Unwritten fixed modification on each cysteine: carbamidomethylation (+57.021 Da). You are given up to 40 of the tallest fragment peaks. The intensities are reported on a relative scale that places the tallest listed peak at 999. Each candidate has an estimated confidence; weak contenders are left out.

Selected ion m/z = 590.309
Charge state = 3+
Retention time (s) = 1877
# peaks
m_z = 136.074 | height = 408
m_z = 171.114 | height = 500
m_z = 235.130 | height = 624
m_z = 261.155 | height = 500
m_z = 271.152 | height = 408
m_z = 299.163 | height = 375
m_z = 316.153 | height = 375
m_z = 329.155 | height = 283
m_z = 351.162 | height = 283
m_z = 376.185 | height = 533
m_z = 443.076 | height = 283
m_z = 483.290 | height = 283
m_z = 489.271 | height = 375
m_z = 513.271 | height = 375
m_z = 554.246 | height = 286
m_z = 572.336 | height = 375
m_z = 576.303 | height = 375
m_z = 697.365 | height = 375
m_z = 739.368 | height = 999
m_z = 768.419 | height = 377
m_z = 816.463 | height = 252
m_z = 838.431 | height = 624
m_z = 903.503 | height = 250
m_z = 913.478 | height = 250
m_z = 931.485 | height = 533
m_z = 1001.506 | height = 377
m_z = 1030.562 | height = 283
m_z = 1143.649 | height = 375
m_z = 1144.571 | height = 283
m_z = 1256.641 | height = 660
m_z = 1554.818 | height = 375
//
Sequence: DVGAAVLAAYVYSLDNK
ID confidence: high, 99%
Alternative assignments: none in contention
PTMs: none
Explained intensity: 65%
Bond coverage: 9 of 16
Identified fragments:
mz,ion
136.074,Imm-Y
171.114,int AV
261.155,y2+
316.153,int SLD
376.185,y3+
489.271,y4+
513.271,b6+
576.303,y5+
739.368,y6+
768.419,b9+
838.431,y7+
903.503,a10+
913.478,b10-H2O+
931.485,b10+
1001.506,y8+
1030.562,b11+
1256.641,y11+
1554.818,y15+

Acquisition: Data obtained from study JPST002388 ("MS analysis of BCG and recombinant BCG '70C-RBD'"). The sample: organism: Mycobacterium bovis BCG; medium: Sauton medium; extract: SDS-PAGE gel band, in-gel trypsin digest. Digestion of the proteins employed trypsin. The mass spectrometer used for acquisition was TripleTOF 5600.